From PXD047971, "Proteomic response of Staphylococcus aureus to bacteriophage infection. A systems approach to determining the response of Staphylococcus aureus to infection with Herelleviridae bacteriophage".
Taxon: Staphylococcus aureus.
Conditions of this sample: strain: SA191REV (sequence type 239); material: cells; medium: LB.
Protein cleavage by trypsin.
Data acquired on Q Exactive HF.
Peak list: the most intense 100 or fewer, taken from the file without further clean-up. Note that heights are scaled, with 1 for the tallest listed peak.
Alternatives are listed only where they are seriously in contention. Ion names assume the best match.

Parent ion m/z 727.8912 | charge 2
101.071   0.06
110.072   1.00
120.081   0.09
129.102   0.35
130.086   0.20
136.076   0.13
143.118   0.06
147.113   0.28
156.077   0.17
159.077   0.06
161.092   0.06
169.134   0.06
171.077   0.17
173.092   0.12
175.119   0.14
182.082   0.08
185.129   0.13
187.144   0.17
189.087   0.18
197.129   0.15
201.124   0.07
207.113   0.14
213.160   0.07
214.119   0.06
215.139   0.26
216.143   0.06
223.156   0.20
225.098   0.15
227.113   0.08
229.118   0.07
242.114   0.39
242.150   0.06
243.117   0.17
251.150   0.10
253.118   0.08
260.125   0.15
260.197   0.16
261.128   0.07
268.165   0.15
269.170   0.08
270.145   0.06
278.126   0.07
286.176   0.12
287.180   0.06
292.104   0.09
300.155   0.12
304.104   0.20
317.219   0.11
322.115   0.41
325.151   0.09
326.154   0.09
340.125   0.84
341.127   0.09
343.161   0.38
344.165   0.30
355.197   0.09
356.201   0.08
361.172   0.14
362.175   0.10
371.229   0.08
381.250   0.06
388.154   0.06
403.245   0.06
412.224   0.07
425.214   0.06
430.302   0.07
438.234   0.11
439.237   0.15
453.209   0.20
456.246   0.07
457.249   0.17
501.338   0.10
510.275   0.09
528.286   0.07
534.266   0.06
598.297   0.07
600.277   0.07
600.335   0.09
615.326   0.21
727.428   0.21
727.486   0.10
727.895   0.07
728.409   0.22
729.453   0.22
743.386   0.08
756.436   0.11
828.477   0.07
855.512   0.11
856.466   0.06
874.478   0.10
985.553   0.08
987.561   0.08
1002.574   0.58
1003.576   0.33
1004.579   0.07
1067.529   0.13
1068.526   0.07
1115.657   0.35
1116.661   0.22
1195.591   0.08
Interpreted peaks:
m/z 147.113: y1
m/z 260.197: y2
m/z 600.335: y5
m/z 756.436: y6
m/z 855.512: y7
m/z 1002.574: y8
m/z 1115.657: y9
m/z 340.125: b3
m/z 453.209: b4
m/z 600.277: b5
m/z 1067.529: b9
m/z 534.266: b9²⁺
m/z 1195.591: b10
m/z 598.297: b10²⁺
m/z 129.102: y1-H2O
m/z 130.086: y1-NH3
m/z 371.229: y3-NH3
m/z 985.553: y8-NH3
m/z 322.115: b3-H2O
m/z 425.214: a4
m/z 727.895: p²⁺
m/z 403.245: internal FVR
m/z 101.071: imm Q
m/z 110.072: imm H
m/z 120.081: imm F
m/z 341.127: b3 13C
m/z 1003.576: y8 13C
m/z 1004.579: y8 13C2
m/z 1068.526: b9 13C
m/z 1116.661: y9 13C
Proposed sequence: DSHIFVRPDQIK
Probability correct: 99%
Mods: none | Molecular formula: C65H103N19O19 | Precursor mass error: +0.1 ppm | Bonds covered: 8 of 11 | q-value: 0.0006 | Taxon: Staphylococcus aureus | Observed mass: 1453.768 Da | Peptide ends: one end was not made by the enzyme